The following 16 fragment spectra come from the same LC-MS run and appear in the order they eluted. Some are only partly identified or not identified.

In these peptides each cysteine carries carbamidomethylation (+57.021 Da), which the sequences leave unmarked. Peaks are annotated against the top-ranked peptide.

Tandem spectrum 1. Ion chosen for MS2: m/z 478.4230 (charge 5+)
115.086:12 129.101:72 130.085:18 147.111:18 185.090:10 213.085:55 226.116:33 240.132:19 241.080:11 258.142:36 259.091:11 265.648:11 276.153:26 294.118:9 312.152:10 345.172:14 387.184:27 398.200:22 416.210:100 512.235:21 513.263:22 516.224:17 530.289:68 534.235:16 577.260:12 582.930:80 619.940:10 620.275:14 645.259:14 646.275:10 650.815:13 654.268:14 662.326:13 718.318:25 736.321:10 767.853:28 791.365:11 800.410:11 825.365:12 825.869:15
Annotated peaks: 129.101 y1-18 | 130.085 y1-17 | 147.111 y1 | 185.090 int(PD-28) | 213.085 int(PD) | 226.116 int(PQ) | 241.080 int(EE-18) | 258.142 y2-18 | 259.091 int(EE) | 276.153 y2 | 312.152 int(PDV) | 345.172 b3 | 387.184 y3-18 | 398.200 b4-18 | 416.210 b4 | 512.235 y12^3+ | 513.263 b5 | 516.224 y4-18 | 534.235 y4 | 582.930 y14^3+ | 645.259 y10-18^2+ | 654.268 y10^2+ | 662.326 y5 | 718.318 y11^2+ | 767.853 y12^2+ | 791.365 y6 | 825.365 y13^2+ | 825.869 y13^2+ 13C
Possible peptides:
#1 KTDAPQPDVKEEEEEKEEEK via the M+1 peak, likely
#2 KTDAPQ[Deamidated]PDVKEEEEEKEEEK, unlikely
The extra dalton could be deamidation or an isotope peak.

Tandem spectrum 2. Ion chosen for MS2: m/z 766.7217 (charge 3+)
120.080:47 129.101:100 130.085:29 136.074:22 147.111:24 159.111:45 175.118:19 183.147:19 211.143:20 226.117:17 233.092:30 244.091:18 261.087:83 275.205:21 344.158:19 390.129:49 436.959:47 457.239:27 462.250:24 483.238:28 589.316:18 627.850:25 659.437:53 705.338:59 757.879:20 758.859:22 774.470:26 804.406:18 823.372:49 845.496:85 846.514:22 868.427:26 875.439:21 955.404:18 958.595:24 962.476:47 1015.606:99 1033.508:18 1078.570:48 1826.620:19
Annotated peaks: 129.101 y1-18 | 130.085 y1-17 | 147.111 y1 | 159.111 a2 | 462.250 y4 | 483.238 b9^2+ | 589.316 b11^2+ | 705.338 y6 | 804.406 y7 | 868.427 b8 | 875.439 y8 | 962.476 y9 | 1033.508 y10 | 1078.570 b10
Possible peptides:
#1 SVDNRPQAPLVSASAVNEEVSK via the M+1 peak, probable
Share of listed intensity explained: 36% | Backbone bonds with an ion: 11 of 21

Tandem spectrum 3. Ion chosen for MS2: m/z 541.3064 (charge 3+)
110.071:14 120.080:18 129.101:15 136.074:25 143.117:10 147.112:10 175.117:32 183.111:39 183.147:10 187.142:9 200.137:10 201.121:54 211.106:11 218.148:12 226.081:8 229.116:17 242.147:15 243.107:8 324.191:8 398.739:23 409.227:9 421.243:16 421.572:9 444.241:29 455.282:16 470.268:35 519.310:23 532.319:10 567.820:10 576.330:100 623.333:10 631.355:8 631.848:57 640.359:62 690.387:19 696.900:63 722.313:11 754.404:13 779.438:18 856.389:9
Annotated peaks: 175.117 y1 | 201.121 a2 | 211.106 b2-18 | 229.116 b2 | 242.147 int(LQ) | 243.107 int(QN) | 324.191 b3-18 | 398.739 y7^2+ | 455.282 y8^2+ | 470.268 y4 | 519.310 y9^2+ | 576.330 b10^2+ | 631.355 y11-18^2+ | 631.848 y11-17^2+ | 640.359 y11^2+ | 696.900 y12^2+ | 779.438 y7-17
Possible peptides:
#1 EVLQNQLGIRPPTR via the M+1 peak, probable
Share of listed intensity explained: 63% | Backbone bonds with an ion: 7 of 13

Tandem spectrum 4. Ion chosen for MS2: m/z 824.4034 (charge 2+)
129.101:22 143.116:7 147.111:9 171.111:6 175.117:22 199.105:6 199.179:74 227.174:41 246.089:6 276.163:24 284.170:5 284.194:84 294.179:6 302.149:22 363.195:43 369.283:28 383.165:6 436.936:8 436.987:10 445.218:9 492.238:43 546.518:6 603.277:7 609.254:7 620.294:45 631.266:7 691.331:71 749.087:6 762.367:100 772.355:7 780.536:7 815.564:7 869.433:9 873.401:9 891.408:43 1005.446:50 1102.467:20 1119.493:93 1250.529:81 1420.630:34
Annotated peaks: 143.116 int(IG-28) | 171.111 int(IG) | 175.117 y1 | 199.179 a2 | 227.174 b2 | 246.089 int(MN) | 276.163 y2 | 284.194 b3 | 302.149 int(GLM) | 363.195 y3 | 492.238 y4 | 620.294 y5 | 691.331 y6 | 762.367 y7 | 873.401 y8-18 | 891.408 y8 | 1005.446 y9 | 1102.467 y10-17 | 1119.493 y10 | 1250.529 y11 | 1420.630 y13
Possible peptides:
#1 LIGLMNNEAAQESTR via the M+1 peak, probable
Share of listed intensity explained: 84% | Backbone bonds with an ion: 13 of 14

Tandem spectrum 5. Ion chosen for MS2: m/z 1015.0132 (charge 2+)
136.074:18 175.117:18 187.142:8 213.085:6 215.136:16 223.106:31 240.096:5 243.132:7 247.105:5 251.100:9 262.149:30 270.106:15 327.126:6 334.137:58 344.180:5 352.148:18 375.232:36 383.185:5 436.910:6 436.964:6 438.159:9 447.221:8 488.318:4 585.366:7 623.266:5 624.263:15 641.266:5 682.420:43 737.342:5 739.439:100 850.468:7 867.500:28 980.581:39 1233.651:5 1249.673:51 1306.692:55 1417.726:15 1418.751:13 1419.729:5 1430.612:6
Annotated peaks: 136.074 imm(Y) | 175.117 y1 | 187.142 int(TL-28) | 215.136 int(TL) | 223.106 a2 | 243.132 int(LE) | 251.100 b2 | 262.149 y2 | 270.106 int(PGD) | 327.126 int(GPGD) | 334.137 b3-18 | 344.180 int(TLE) | 352.148 b3 | 375.232 y3 | 447.221 b4-18 | 488.318 y4 | 585.366 y5 | 682.420 y6 | 739.439 y7 | 850.468 y8-17 | 867.500 y8 | 980.581 y9 | 1249.673 y12 | 1306.692 y13 | 1417.726 y14-17
Possible peptides:
#1 SYTLEQGPGDLQGPPIISR via the M+1 peak, probable
#2 SYTLEQ[Deamidated]GPGDLQGPPIISR, unlikely
The extra dalton could be deamidation or an isotope peak.
Share of listed intensity explained: 86% | Backbone bonds with an ion: 13 of 18

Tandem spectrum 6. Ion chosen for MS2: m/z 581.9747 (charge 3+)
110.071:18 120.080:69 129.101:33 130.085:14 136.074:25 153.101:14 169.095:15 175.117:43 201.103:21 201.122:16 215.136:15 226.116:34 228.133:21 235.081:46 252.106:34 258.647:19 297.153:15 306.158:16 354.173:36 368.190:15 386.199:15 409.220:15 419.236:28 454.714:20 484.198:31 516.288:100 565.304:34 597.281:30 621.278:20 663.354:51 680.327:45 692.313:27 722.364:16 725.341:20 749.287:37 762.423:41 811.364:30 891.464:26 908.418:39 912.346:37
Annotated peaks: 120.080 imm(F) | 175.117 y1 | 228.133 b2 | 258.647 y4^2+ | 297.153 b3-18 | 354.173 int(PQQ) | 368.190 b4-18 | 386.199 b4 | 419.236 y3 | 516.288 y4 | 663.354 y5 | 762.423 y6 | 891.464 y7
Possible peptides:
#1 INSAPQQIEVFPPFR via the M+1 peak, likely
#2 INSAPQQ[Deamidated]IEVFPPFR, unlikely

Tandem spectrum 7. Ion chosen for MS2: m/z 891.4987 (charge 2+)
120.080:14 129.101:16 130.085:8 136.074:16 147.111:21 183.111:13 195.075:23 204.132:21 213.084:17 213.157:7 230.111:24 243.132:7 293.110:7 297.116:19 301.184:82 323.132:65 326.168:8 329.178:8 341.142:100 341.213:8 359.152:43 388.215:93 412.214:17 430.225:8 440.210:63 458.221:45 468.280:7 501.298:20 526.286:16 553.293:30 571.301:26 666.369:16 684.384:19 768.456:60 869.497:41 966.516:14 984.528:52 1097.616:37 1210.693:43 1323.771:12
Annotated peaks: 129.101 y1-18 | 130.085 y1-17 | 147.111 y1 | 204.132 y2 | 213.084 b2-18 | 213.157 int(VI) | 230.111 int(TQ) | 301.184 y3 | 329.178 int(TQV) | 341.142 b3-18 | 341.213 int(QVI) | 359.152 b3 | 388.215 y4 | 430.225 a4 | 440.210 b4-18 | 458.221 b4 | 468.280 int(PGIIS) | 501.298 y5 | 553.293 b5-18 | 571.301 b5 | 684.384 b6 | 768.456 y8 | 869.497 y9 | 966.516 y10-18 | 984.528 y10 | 1097.616 y11 | 1210.693 y12 | 1323.771 y13
Possible peptides:
#1 ETQVILLDTPGIISPGK via the M+1 peak, probable
Share of listed intensity explained: 81% | Backbone bonds with an ion: 12 of 16

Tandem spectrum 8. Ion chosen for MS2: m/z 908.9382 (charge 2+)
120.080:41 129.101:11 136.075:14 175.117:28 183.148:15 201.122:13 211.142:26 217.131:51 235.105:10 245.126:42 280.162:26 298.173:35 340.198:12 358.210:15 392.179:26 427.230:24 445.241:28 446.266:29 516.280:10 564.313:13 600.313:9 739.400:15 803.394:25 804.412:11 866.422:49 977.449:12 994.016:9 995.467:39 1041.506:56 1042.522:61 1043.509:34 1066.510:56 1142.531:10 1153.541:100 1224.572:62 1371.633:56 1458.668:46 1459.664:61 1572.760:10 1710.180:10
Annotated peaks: 120.080 imm(F) | 136.075 imm(Y) | 175.117 y1 | 183.148 int(PL-28) | 201.122 int(LS) | 211.142 int(PL) | 217.131 a2 | 235.105 int(SF) | 245.126 b2 | 280.162 int(PLS-18) | 298.173 int(PLS) | 340.198 b3-18 | 358.210 b3 | 427.230 b4-18 | 445.241 b4 | 446.266 y4 | 516.280 int(PLSFA) | 803.394 b8-18 | 866.422 y7 | 977.449 y8-18 | 995.467 y8 | 1066.510 y9 | 1153.541 y10 | 1224.572 y11 | 1371.633 y12 | 1458.668 y13 | 1459.664 y13 13C
Possible peptides:
#1 FPLSFASAEYQEALSR via the M+1 peak, probable
Share of listed intensity explained: 77% | Backbone bonds with an ion: 10 of 15

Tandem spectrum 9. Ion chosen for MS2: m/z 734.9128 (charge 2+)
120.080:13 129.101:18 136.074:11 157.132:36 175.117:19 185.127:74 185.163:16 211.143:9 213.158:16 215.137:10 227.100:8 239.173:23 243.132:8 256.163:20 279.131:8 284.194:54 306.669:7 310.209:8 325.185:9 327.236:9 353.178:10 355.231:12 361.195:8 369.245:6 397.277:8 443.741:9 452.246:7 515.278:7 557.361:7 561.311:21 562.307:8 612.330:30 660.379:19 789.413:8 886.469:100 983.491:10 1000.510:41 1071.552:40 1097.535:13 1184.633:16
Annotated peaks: 157.132 a2 | 175.117 y1 | 185.127 b2 | 185.163 int(LV-28) | 213.158 int(LV) | 227.100 int(PE) | 284.194 b3 | 361.195 y2 | 397.277 b4 | 443.741 y7^2+ | 561.311 y4 | 660.379 y5 | 789.413 y6 | 886.469 y7 | 983.491 y8-17 | 1000.510 y8 | 1071.552 y9 | 1184.633 y10
Possible peptides:
#1 ALVLANPEVSLWR via the M+1 peak, probable
Share of listed intensity explained: 67% | Backbone bonds with an ion: 10 of 12

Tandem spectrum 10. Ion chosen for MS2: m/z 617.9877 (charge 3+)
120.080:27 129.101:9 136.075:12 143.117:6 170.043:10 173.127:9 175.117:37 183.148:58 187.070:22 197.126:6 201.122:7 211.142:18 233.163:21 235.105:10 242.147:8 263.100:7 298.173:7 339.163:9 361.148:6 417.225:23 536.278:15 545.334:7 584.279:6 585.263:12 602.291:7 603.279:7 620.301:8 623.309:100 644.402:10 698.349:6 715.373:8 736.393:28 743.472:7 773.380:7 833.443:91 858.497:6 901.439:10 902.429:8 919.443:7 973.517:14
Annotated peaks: 120.080 imm(F) | 136.075 imm(Y) | 173.127 int(IS-28) | 175.117 y1 | 183.148 int(PI-28) | 187.070 int(GE) | 197.126 int(VP) | 201.122 int(IS) | 211.142 int(PI) | 235.105 int(SF) | 242.147 b2 | 298.173 int(PIS) | 339.163 b3-17 | 417.225 y7^2+ | 536.278 y4 | 602.291 b5-18 | 620.301 b5 | 623.309 y5 | 715.373 b6-18 | 736.393 y6 | 773.380 b7-17 | 833.443 y7 | 901.439 b8-18 | 919.443 b8
Possible peptides:
#1 QLNYTIGEVPISFVDR via the M+1 peak, probable
Share of listed intensity explained: 79% | Backbone bonds with an ion: 8 of 15

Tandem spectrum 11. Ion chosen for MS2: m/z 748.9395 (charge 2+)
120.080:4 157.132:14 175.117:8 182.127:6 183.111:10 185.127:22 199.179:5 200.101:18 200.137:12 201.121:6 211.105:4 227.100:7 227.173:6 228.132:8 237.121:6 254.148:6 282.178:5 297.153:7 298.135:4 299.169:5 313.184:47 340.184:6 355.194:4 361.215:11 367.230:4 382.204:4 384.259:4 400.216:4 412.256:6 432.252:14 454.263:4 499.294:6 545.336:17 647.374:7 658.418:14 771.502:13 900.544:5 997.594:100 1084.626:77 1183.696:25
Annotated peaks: 157.132 a2 | 175.117 y1 | 185.127 b2 | 199.179 int(LL-28) | 200.101 int(AQ) | 200.137 int(QV-28) | 227.100 int(PE) | 227.173 int(LL) | 228.132 int(QV) | 299.169 int(AQV) | 313.184 b3 | 340.184 int(PEL) | 361.215 y3 | 384.259 a4 | 412.256 b4 | 432.252 y4 | 545.336 y5 | 647.374 y12-18^2+ | 658.418 y6 | 771.502 y7 | 900.544 y8 | 997.594 y9 | 1084.626 y10 | 1183.696 y11
Possible peptides:
#1 LAQVSPELLLASVR via the M+1 peak, probable
Share of listed intensity explained: 84% | Backbone bonds with an ion: 11 of 13

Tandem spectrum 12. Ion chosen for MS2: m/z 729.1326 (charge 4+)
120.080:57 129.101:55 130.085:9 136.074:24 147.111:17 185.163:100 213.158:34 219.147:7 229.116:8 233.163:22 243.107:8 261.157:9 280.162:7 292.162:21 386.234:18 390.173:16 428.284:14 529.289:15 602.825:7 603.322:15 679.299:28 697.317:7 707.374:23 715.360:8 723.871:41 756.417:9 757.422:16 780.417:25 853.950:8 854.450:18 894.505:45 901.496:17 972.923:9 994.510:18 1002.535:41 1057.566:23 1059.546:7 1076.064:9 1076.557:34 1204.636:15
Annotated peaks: 120.080 imm(F) | 129.101 y1-18 | 130.085 y1-17 | 136.074 imm(Y) | 147.111 y1 | 185.163 a2 | 213.158 b2 | 229.116 int(VE) | 233.163 int(LF-28) | 243.107 int(NQ) | 261.157 int(LF) | 292.162 int(YK) | 386.234 y4 | 390.173 int(NQF) | 529.289 y10^2+ | 602.825 y11^2+ | 603.322 y11^2+ 13C | 715.360 y13-17^2+ | 723.871 y13^2+ | 780.417 y14^2+ | 853.950 y15^2+ | 854.450 y15^2+ 13C | 894.505 y9 | 901.496 y16-18^2+ | 1002.535 y18^2+ | 1057.566 y10 | 1076.064 y19^2+ | 1076.557 y19^2+ 13C | 1204.636 y11
Possible peptides:
#1 LVEEYKFPSLFINQFYPRPGTPAAK via the M+1 peak, probable
Share of listed intensity explained: 83% | Backbone bonds with an ion: 11 of 24

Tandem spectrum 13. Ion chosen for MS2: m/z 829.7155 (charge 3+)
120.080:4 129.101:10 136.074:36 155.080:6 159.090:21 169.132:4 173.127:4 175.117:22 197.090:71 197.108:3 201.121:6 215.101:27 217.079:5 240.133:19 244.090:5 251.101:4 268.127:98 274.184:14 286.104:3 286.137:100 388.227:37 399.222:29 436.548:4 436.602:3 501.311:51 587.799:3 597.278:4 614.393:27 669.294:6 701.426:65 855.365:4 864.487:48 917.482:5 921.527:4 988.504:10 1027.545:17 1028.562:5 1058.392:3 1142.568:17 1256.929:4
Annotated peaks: 136.074 imm(Y) | 173.127 int(LS-28) | 175.117 y1 | 201.121 int(LS) | 217.079 int(SE) | 244.090 int(NE) | 251.101 int(YS) | 274.184 y2 | 388.227 y3 | 501.311 y4 | 614.393 y5 | 701.426 y6 | 864.487 y7 | 1027.545 y8 | 1142.568 y9
Possible peptides:
#1 [Carbamyl]-ATALSEEELDNEDYYSLLNVR, probable
Share of listed intensity explained: 44% | Backbone bonds with an ion: 9 of 20

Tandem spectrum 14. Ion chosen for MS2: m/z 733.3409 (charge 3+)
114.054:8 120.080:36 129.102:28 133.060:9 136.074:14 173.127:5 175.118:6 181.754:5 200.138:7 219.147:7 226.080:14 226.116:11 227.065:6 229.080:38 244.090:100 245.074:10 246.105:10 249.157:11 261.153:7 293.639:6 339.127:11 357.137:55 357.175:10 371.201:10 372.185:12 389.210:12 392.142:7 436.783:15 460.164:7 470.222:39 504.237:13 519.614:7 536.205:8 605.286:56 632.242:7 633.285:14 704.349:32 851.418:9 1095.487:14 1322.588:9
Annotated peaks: 120.080 imm(F) | 129.102 y1-18 | 136.074 imm(Y) | 261.153 y2 | 357.175 int(DQL) | 371.201 y3-18 | 372.185 y3-17 | 389.210 y3 | 392.142 int(DEF) | 504.237 y4 | 605.286 y5 | 704.349 y6 | 851.418 y7 | 1095.487 y9
Possible peptides:
#1 [Carbamyl]-ADQLYLENIDEFVTDQNK, probable
Share of listed intensity explained: 38% | Backbone bonds with an ion: 7 of 17

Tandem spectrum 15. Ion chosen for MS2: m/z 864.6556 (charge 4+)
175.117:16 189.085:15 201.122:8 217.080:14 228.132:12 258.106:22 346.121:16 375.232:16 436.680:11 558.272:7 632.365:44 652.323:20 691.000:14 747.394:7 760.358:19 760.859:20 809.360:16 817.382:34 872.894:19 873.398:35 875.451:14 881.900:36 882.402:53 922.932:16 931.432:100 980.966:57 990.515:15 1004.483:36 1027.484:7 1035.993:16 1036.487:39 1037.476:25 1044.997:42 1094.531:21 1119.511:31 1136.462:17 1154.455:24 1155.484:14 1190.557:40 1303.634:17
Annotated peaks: 175.117 y1 | 189.085 b2 | 201.122 int(LS) | 217.080 int(SE) | 228.132 int(VQ) | 258.106 b3-18 | 346.121 int(SEE) | 375.232 y3 | 632.365 y5 | 652.323 y11^2+ | 747.394 y6 | 760.358 y13^2+ | 760.859 y13^2+ 13C | 809.360 b7 | 817.382 y14^2+ | 872.894 y15-18^2+ | 873.398 y15-18^2+ 13C | 875.451 y7 | 881.900 y15^2+ | 882.402 y15^2+ 13C | 931.432 y16^2+ | 980.966 y17^2+ | 1004.483 y8 | 1035.993 y18-18^2+ | 1036.487 y18-17^2+ | 1044.997 y18^2+ | 1094.531 y19^2+ | 1119.511 y9 | 1136.462 b10-18 | 1190.557 y10 | 1303.634 y11
Possible peptides:
#1 STSYQELSEELVQVVENSELADEQDKETVR via the M+1 peak, probable
Share of listed intensity explained: 87% | Backbone bonds with an ion: 18 of 29

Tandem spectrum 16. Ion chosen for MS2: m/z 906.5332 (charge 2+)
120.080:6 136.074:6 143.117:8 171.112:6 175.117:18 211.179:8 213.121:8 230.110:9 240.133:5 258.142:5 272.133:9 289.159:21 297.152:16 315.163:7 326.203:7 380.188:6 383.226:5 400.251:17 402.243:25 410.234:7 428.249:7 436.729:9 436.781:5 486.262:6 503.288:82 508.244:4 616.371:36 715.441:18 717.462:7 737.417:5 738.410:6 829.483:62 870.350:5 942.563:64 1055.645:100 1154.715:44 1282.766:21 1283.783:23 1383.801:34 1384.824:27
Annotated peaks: 143.117 a2 | 171.112 b2 | 175.117 y1 | 230.110 int(TQ) | 240.133 b3-18 | 258.142 b3 | 272.133 y2-17 | 289.159 y2 | 297.152 b4-18 | 315.163 b4 | 400.251 a5 | 402.243 y3 | 410.234 b5-18 | 428.249 b5 | 486.262 y4-17 | 503.288 y4 | 616.371 y5 | 715.441 y6 | 738.410 b8-18 | 829.483 y7 | 942.563 y8 | 1055.645 y9 | 1154.715 y10 | 1282.766 y11
Possible peptides:
#1 GLSGLTQVLLNVLTLNR via the M+1 peak, probable
Share of listed intensity explained: 78% | Backbone bonds with an ion: 15 of 16

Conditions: The analysed material came from Homo sapiens. The proteins underwent trypsin digestion. Fragmentation was carried out by HCD.